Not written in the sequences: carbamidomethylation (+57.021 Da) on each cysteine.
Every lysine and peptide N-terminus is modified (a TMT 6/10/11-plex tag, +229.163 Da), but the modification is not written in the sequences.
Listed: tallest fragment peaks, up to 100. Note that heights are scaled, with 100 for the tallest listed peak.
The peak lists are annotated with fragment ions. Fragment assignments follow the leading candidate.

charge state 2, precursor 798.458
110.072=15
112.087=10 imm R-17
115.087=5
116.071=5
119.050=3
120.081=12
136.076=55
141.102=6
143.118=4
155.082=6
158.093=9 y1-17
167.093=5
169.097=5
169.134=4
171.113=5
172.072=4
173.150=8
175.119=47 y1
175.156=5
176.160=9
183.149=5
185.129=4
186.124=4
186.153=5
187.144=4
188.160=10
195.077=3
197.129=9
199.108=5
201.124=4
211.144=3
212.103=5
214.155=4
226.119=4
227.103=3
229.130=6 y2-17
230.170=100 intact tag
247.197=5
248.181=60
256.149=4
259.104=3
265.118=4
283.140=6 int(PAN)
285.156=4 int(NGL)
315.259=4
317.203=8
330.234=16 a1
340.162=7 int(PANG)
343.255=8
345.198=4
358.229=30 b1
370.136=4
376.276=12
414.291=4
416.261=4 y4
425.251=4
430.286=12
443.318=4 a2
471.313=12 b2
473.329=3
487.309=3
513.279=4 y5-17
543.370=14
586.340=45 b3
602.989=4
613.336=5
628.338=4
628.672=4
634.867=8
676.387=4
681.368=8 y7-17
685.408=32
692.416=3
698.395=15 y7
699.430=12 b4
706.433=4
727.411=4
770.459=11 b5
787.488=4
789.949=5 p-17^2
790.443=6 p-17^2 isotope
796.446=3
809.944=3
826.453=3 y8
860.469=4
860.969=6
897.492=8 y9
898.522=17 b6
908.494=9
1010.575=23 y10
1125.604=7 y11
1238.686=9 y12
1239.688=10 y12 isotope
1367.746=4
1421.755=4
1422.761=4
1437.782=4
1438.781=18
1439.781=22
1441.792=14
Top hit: QLDIAQPANGLAR 99%
Chemical formula: C66[13C]4H119N20[15N]O21
Calculated monoisotopic mass: 1594.8994 Da
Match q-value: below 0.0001
Protein: Carbamoyl phosphate synthase large chain (carB, Q31QC6)
Taxon: Synechococcus elongatus
Observed mass: 1594.901 Da
Residues the ladder does not order: P7-N9, G10-A12

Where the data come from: Derived from Synechococcus elongatus PCC 7942 = FACHB-805. Proteomic analysis of a Synechococcus elongatus PCC 7942 strain engineered for inducible sucrose secretion, to see how sucrose export changes the proteome. Samples were TMT-labelled and pooled, so the single run holds several conditions mixed together. The sample: strain: PCC 7942. Proteolysis: trypsin. Instrument used: Q Exactive HF.